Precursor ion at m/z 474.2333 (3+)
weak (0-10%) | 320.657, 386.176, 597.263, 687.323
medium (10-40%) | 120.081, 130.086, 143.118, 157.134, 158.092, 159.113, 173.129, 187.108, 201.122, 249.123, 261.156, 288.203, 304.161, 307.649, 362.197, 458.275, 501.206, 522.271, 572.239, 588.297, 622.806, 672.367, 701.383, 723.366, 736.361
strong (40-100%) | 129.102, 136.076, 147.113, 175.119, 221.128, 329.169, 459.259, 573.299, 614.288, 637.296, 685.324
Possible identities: {"IDRNDAVDSM[Oxidation]LR": "99%"}
Modifications: oxidation on M10 | Calculated mass: 1419.6776 Da | Error: +0.3 ppm | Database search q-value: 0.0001
Assignments:
685.32	b6
614.29	b5
573.30	y5-CH4SO
637.30	y5
175.12	y1
522.27	y4
307.65	b5(2+)
201.12	a2
672.37	y6-CH4SO
501.21	int DRND
736.36	y6
288.20	y2
158.09	y1-NH3
386.18	int DRN
597.26	b5-NH3

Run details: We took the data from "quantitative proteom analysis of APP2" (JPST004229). The biological material was derived from Arabidopsis thaliana. Protein cleavage by trypsin. Fragment spectra were generated by HCD and measured on Orbitrap Exploris 480.